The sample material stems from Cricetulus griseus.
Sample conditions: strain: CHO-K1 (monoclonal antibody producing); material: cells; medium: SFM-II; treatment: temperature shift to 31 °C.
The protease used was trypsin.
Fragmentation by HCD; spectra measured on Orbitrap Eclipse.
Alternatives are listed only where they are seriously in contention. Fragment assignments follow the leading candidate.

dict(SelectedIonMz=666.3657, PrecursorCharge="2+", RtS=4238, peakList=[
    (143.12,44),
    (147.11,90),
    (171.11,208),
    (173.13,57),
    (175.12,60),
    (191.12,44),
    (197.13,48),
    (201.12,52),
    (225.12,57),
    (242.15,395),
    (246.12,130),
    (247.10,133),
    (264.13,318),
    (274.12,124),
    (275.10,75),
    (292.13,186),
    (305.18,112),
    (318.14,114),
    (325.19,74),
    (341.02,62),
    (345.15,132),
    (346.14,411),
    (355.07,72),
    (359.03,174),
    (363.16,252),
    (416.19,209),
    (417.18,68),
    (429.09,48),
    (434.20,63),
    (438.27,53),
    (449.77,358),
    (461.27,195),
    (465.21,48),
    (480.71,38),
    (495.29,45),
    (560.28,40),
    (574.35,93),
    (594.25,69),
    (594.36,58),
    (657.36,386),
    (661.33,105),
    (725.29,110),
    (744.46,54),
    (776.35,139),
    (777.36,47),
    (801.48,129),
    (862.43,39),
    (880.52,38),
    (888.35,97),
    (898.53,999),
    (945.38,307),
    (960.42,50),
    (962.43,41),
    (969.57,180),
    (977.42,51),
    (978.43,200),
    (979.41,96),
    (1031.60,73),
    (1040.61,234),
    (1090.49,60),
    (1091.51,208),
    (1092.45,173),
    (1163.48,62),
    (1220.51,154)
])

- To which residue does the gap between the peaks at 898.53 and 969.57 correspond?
  Spacing 71.04 -> alanine (A), residue mass 71.04.

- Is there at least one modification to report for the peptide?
  No, there is none to report.

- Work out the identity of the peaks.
  internal GL-CO at 143.12, y1 at 147.11, internal GL at 171.11, a2 at 264.13, b2-H2O at 274.12, b2-NH3 at 275.10, b2 at 292.13, y3 at 305.18, internal PGGL at 325.19, b3-H2O at 345.15, b3-NH3 at 346.14, b3 at 363.16, b4-H2O at 416.19, b4 at 434.20, internal PGGLI at 438.27, y10++ at 449.77, y5 at 461.27, internal PGGLIG at 495.29, y6 at 574.35, precursor-H2O++ at 657.36, y8 at 744.46, y9 at 801.48, y10-H2O at 880.52, y10 at 898.53, y11 at 969.57, y12 at 1040.61

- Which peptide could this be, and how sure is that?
  QYAAPGGLIGVGTK
Posterior probability: 99%

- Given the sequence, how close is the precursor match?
  Calculated m/z 666.3695 implies an error of -5.7 ppm.

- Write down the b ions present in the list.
  b2, b3 and b4.